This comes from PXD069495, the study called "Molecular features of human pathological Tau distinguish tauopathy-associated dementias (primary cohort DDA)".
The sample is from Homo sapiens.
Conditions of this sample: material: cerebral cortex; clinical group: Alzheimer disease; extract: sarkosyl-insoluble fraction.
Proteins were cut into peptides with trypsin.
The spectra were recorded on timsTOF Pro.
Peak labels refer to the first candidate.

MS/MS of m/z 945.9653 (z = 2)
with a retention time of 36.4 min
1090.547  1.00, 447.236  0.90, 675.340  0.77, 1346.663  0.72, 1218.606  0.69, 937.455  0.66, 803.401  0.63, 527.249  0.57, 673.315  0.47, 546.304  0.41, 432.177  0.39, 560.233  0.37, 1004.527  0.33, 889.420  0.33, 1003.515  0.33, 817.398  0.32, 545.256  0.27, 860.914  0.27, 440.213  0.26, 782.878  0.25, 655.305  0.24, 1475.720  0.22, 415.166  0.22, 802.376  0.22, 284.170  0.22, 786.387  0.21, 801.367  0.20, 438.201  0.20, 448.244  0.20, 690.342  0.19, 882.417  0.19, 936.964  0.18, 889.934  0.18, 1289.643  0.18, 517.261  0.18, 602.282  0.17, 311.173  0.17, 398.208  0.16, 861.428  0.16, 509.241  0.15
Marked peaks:
  284.17 y2
  447.24 y3
  546.30 y4
  675.34 y5
  803.40 y6
  1003.52 y8
  1090.55 y9
  1218.61 y10
  1289.64 y11
  1346.66 y12
  1475.72 y13
  817.40 y15^2+
  860.91 y16^2+
  889.42 y17^2+
  545.26 b6
  602.28 b7
  673.32 b8
  801.37 b9
  786.39 y6-NH3
  311.17 b4-H2O
  398.21 b5-H2O
  527.25 b6-H2O
  655.31 b8-H2O
  517.26 a6
  936.96 precursor-H2O^2+
  937.46 precursor-NH3^2+
  1004.53 y8 isotope
Match: IGSASEGAQSSLQEVYHK [firm]
PTMs: none; Monoisotopic mass: 1889.9119 Da; Error: +2.2 ppm; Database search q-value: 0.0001; Protein: Proteasome subunit alpha type-5 (PSMA5, P28066); Location: 170-187; Organism: Homo sapiens; Measured neutral mass: 1889.916 Da; Peptide ends: one end was not made by the enzyme; Stretches of unproven order: A4-S5, S11-L12, H17-K18